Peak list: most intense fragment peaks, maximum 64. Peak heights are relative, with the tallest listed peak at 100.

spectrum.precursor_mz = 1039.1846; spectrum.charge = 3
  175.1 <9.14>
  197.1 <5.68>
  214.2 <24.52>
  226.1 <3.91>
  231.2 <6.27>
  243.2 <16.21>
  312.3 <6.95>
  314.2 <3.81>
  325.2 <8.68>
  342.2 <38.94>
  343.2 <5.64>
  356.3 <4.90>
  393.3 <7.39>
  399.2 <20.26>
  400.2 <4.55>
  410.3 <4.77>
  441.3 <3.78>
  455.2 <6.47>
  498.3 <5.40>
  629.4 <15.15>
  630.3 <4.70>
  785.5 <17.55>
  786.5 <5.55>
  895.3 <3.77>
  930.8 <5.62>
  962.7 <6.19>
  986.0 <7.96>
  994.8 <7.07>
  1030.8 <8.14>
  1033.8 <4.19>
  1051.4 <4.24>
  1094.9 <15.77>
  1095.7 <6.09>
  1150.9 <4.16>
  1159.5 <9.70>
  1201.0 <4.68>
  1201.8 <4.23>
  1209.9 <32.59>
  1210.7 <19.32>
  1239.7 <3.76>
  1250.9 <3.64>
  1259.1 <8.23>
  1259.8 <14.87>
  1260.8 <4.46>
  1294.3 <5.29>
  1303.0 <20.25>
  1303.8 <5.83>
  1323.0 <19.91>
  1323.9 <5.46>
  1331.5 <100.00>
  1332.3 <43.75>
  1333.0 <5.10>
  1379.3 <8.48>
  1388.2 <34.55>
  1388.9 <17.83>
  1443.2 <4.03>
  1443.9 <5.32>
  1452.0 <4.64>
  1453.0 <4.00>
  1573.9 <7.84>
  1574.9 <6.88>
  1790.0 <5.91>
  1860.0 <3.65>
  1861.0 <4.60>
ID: VNQIGSVTESIQACKLAQSNGW(+15.99)GVMVSHR
Estimated probability: 0.90
Next best: VNQIGSVTESIQACKLAQSNGWGVM(+15.99)VSHR (confidence 0.05)
Too few site-determining ions to place the modification firmly.
Calculated mass: 3114.5339 Da
Backbone bonds with an ion: 17 of 28
Taxon: Homo sapiens
Peaks accounted for, taking the likeliest candidate: 175.1 = y1 | 197.1 = b2-NH3 | 214.2 = b2 | 312.3 = y2 | 314.2 = a3 | 325.2 = b3-NH3 | 342.2 = b3 | 393.3 = y7++ | 399.2 = y3 | 400.2 = y3 13C | 455.2 = b4 | 498.3 = y4 | 629.4 = y5 | 630.3 = y5 13C | 785.5 = y7 | 786.5 = y7 13C | 994.8 = y18++ | 1051.4 = y19++ | 1094.9 = y20++ | 1159.5 = y21++ | 1209.9 = y22++ | 1239.7 = b12-NH3 | 1259.1 = y23++ | 1303.0 = y24++ | 1331.5 = y25++ | 1388.2 = y26++ | 1452.0 = y27++ | 1860.0 = y17 | 1861.0 = y17 13C

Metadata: In terms of species, the sample is from Homo sapiens. Recorded for this sample: material: skeletal muscle biopsy; clinical group: healthy (no neuromuscular disorder); extract: whole tissue protein lysate, tryptic digest. For digestion, trypsin was used. The instrument in this experiment was Orbitrap Fusion Lumos; ions were fragmented by HCD. Fragments were measured at unit resolution, so match them within 0.5 m/z.